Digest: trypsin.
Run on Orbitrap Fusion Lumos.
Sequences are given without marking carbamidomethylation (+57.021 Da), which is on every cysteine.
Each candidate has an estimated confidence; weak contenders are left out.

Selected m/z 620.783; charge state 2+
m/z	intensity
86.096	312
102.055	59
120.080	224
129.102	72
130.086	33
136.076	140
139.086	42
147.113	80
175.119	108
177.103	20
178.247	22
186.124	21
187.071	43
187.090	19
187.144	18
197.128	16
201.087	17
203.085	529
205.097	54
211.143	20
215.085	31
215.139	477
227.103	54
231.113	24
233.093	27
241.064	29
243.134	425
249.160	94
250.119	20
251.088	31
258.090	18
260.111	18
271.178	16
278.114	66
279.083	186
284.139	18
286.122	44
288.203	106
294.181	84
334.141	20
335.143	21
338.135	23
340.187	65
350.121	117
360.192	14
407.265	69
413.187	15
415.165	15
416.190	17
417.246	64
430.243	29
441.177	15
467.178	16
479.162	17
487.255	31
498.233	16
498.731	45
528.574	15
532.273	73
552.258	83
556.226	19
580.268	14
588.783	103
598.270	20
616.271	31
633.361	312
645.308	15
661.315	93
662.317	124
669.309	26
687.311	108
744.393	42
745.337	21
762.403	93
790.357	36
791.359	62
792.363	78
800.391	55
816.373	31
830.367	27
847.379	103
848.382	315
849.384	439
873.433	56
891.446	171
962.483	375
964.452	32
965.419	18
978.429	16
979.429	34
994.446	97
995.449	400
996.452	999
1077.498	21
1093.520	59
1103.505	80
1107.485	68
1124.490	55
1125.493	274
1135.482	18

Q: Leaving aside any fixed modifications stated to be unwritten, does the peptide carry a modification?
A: Yes, this peptide has oxidation on M1.

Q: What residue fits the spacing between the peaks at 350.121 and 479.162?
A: Delta = 129.041; match: glutamate (E) (residue mass 129.043).

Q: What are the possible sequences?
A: M[Oxidation]MAEEPELFK (95%); or MM[Oxidation]AEEPELFK (5%)
Too few site-determining ions to place the modification firmly.

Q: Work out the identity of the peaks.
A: 147.113 -> y1, 294.181 -> y2, 407.265 -> y3, 633.361 -> y5, 762.403 -> y6, 891.446 -> y7, 962.483 -> y8, 1093.520 -> y9, 279.083 -> b2, 350.121 -> b3, 479.162 -> b4, 129.102 -> y1-H2O, 130.086 -> y1-NH3, 744.393 -> y6-H2O, 873.433 -> y7-H2O, 215.085 -> b2-CH4SO, 286.122 -> b3-CH4SO, 415.165 -> b4-CH4SO, 251.088 -> a2, 588.783 -> parent-CH4SO++, 340.187 -> internal PEL, 487.255 -> internal PELF, 86.096 -> imm L/I, 102.055 -> imm E, 120.080 -> imm F

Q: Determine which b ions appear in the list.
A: b2, b3 and b4.

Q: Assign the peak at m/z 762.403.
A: m/z 762.403 corresponds to y6, i.e. the last 6 residues (EPELFK), charge 1+.

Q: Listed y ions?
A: y1, y2, y3, y5, y6, y7, y8 and y9.